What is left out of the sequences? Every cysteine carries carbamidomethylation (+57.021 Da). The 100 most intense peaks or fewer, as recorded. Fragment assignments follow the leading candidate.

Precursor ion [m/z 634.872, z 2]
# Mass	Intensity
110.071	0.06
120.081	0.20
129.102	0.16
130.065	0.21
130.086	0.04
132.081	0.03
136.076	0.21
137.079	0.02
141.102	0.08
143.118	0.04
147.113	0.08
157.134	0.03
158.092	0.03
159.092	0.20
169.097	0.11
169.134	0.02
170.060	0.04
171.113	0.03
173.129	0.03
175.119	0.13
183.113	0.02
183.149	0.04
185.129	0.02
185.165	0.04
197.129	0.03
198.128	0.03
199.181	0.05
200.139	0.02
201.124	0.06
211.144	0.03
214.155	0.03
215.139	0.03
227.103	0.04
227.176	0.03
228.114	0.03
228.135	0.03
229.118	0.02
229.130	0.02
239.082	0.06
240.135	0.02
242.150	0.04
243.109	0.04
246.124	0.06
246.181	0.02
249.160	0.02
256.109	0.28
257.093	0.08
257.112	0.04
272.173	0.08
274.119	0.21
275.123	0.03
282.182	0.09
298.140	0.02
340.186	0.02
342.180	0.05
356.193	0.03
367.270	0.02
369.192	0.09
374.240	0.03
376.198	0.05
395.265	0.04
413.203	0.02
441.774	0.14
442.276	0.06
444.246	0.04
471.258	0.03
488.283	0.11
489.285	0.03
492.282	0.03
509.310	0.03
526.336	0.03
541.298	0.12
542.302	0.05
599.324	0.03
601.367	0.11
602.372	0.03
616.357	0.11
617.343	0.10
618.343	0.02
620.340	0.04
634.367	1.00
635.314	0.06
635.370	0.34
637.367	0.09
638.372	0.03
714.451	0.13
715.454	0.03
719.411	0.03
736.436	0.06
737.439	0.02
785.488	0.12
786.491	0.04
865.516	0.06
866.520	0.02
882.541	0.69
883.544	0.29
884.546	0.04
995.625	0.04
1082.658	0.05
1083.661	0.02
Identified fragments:
| m/z | ion |
|---|---|
| 882.541 | y8 |
| 883.544 | y8 isotope |
| 256.109 | b2-H2O |
| 274.119 | b2 |
| 159.092 | immonium W |
| 129.102 | y1-H2O |
| 441.774 | y8 2+ |
| 714.451 | y6 |
| 785.488 | y7 |
| 169.097 | int(PA) |
| 488.283 | y4 |
| 601.367 | y5 |
| 637.367 | int(PALLNQ) |
| 369.192 | b3-H2O |
| 282.182 | int(IPA) |
| 147.113 | y1 |
| 141.102 | int(PA-CO) |
| 201.124 | int(SI) |
| 865.516 | y8-NH3 |
| 442.276 | y8 2+ isotope |
| 246.124 | a2 |
| 199.181 | int(LL-CO) |
| 342.180 | int(NQV) |
| 1082.658 | y10 |
| 995.625 | y9 |
| 786.491 | y7 isotope |
| 130.086 | y1-NH3 |
| 884.546 | y8 2nd isotope |
| 183.149 | int(IP-CO) |
| 243.109 | int(NQ) |
| 257.112 | b2-H2O isotope |
| 395.265 | int(IPAL) |
| 715.454 | y6 isotope |
| 173.129 | int(SI-CO) |
| 157.134 | int(AL-CO) |
| 509.310 | int(PALLN) |
| 228.135 | int(LN) |
| 227.176 | int(LL) |
| 356.193 | int(LNQ) |
| 374.240 | y3 |
| 275.123 | b2 isotope |
| 638.372 | int(PALLNQ) isotope |
| 211.144 | int(IP) |
| 489.285 | y4 isotope |
| 602.372 | y5 isotope |
| 471.258 | y4-NH3 |
| 1083.661 | y10 isotope |
| 183.113 | int(SI-H2O) |
| 185.129 | int(AL) |
| 200.139 | int(LN-CO) |
| 866.520 | y8-NH3 isotope |
| 246.181 | y2 |
Top candidate: WSIPALLNQVK
Posterior probability: 0.99
Modifications: none
Calculated mass: 1267.7289 Da
Explained intensity: 53%
Bond coverage: 10 of 10
Order not fixed by the main ion series: none

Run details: Protein cleavage by trypsin. For these measurements the instrument was Orbitrap Exploris 480 and fragmentation was done by HCD.